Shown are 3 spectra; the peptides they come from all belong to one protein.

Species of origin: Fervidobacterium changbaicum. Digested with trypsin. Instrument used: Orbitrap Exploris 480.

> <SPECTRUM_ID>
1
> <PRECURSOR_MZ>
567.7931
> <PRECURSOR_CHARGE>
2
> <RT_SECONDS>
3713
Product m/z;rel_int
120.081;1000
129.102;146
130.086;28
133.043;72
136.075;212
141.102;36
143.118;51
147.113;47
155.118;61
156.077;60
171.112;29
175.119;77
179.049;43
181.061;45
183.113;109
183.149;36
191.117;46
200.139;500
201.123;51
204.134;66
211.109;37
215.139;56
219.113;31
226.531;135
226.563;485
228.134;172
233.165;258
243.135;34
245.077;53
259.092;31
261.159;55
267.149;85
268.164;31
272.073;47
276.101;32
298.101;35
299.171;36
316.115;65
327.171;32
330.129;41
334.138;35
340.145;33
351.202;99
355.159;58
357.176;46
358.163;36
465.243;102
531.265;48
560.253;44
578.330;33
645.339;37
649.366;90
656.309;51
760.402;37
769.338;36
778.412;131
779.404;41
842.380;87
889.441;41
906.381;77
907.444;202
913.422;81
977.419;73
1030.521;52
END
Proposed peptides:
1) NLEEAINFGK, probability 99%
Annotation: 120.081: imm(F), 129.102: y1-18, 130.086: y1-17, 147.113: y1, 200.139: a2, 204.134: y2, 211.109: b2-17, 215.139: internal LE-28, 228.134: b2, 243.135: internal LE, 259.092: internal EE, 299.171: internal AIN, 330.129: internal EEA, 351.202: y3, 357.176: b3, 465.243: y4, 578.330: y5, 649.366: y6, 760.402: y7-18, 778.412: y7, 889.441: y8-18, 907.444: y8

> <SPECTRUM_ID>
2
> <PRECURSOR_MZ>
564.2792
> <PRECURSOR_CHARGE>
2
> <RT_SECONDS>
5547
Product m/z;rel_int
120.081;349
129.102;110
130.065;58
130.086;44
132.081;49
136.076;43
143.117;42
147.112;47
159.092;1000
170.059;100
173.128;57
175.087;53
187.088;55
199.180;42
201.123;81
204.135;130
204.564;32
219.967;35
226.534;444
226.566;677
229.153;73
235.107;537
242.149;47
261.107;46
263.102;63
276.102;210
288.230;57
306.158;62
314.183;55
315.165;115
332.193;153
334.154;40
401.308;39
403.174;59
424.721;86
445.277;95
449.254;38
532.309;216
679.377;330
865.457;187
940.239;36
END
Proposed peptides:
1) DFWFSLQGK, probability 99%
Annotation: 120.081: imm(F), 129.102: y1-18, 130.086: y1-17, 147.112: y1, 159.092: imm(W), 173.128: internal SL-28, 201.123: internal SL, 204.135: y2, 235.107: a2, 242.149: internal LQ, 263.102: b2, 306.158: internal FW-28, 314.183: y3-18, 315.165: y3-17, 332.193: y3, 334.154: internal FW, 424.721: y7-17^2, 445.277: y4, 532.309: y5, 679.377: y6, 865.457: y7

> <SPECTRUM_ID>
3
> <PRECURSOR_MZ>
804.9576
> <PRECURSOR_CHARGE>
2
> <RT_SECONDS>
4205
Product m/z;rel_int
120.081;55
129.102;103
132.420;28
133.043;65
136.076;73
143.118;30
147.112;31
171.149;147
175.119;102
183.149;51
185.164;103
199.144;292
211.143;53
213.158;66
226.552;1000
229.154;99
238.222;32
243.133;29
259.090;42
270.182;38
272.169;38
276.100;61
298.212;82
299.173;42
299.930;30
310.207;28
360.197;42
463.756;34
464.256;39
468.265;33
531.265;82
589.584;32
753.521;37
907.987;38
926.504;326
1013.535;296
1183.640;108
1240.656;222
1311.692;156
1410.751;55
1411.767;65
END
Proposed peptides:
1) VVVAGGLSPEQVINAR, probability 99%
Annotation: 171.149: a2, 175.119: y1, 185.164: internal VI-28, 199.144: b2, 213.158: internal VI, 270.182: internal VVA, 298.212: b3, 299.173: internal INA, 360.197: y3, 463.756: y8^2, 464.256: y8^2+i, 926.504: y8, 1013.535: y9, 1183.640: y11, 1240.656: y12, 1311.692: y13, 1410.751: y14

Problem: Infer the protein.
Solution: Hydroxyacid dehydrogenase (CBS1_01925, A0ABX5QQI4).

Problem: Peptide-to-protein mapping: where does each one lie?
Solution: VVVAGGLSPEQVINAR (47-62), DFWFSLQGK (137-145), NLEEAINFGK (189-198).

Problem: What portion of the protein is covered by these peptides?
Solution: 35 of 326 residues; coverage 11%.